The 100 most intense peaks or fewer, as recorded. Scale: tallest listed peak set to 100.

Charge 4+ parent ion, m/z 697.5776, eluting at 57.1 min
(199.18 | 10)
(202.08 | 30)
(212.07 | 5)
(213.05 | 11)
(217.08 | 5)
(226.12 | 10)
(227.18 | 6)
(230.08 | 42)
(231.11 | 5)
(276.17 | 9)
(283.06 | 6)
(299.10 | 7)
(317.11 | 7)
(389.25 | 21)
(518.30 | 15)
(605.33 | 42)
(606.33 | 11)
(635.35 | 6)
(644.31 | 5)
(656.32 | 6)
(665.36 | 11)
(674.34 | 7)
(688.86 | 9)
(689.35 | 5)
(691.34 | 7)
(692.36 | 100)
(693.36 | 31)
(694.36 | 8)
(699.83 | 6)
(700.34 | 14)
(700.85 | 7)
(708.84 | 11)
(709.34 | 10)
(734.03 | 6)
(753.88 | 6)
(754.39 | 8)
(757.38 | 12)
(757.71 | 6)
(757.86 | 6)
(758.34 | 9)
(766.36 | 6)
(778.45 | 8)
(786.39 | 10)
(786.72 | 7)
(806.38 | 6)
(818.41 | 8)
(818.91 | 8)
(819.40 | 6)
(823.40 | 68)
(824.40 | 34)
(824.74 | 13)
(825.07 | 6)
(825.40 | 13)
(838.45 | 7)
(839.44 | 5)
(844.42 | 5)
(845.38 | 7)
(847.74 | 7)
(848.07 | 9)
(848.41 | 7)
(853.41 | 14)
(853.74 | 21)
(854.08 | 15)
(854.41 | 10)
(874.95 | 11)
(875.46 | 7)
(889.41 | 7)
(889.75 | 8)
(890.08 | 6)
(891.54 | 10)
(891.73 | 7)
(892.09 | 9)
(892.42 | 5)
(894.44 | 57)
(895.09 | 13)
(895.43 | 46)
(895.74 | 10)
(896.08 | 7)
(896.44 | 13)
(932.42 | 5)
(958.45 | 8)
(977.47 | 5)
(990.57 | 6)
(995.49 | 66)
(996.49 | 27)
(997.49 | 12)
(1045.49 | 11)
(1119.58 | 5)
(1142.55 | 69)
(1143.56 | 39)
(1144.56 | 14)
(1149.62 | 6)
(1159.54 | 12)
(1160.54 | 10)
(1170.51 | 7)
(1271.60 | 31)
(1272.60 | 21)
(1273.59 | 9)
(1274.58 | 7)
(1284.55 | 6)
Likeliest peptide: NDSNSATDREALNKEFTAMSSELTR, 99%
Modified residues: none
Molecular formula: C112H183N35O46S
Error: +1.3 ppm
Intensity explained: 63%
Bond coverage: 14 of 24
Order not shown by the fragments: N1-D2, S5-L12, N13-K14, T24-R25
Fragment annotation:
| m/z | ion |
|---|---|
| 202.08 | a2 |
| 212.07 | b2-H2O |
| 213.05 | b2-NH3 |
| 217.08 | int(TD) |
| 230.08 | b2 |
| 276.17 | y2 |
| 299.10 | b3-H2O |
| 317.11 | b3 |
| 389.25 | y3 |
| 518.30 | y4 |
| 605.33 | y5 |
| 606.33 | y5 M+1 |
| 691.34 | y12-H2O 2+ |
| 692.36 | y6 |
| 693.36 | y6 M+1 |
| 694.36 | y6 M+2 |
| 757.38 | y13 2+ |
| 786.39 | y21 3+ |
| 786.72 | y21 3+ M+1 |
| 806.38 | y7-NH3 |
| 823.40 | y7 |
| 824.40 | y7 M+1 |
| 825.40 | y7 M+2 |
| 853.41 | y23 3+ |
| 853.74 | y23 3+ M+1 |
| 854.08 | y23 3+ M+2 |
| 854.41 | y23 3+ M+3 |
| 894.44 | y8 |
| 977.47 | y9-H2O |
| 995.49 | y9 |
| 996.49 | y9 M+1 |
| 997.49 | y9 M+2 |
| 1142.55 | y10 |
| 1143.56 | y10 M+1 |
| 1144.56 | y10 M+2 |
| 1271.60 | y11 |
| 1272.60 | y11 M+1 |
| 1274.58 | b12 |

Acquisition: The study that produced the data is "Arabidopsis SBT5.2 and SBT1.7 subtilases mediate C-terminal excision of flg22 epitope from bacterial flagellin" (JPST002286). Conditions of this sample: organism: Arabidopsis thaliana; strain: Columbia; material: submerged culture medium; genotype: wild type; medium: B5 liquid medium with 1% sucrose; extract: Lys-C/trypsin digest. Digestion protease: trypsin. Measured on Q Exactive (HCD).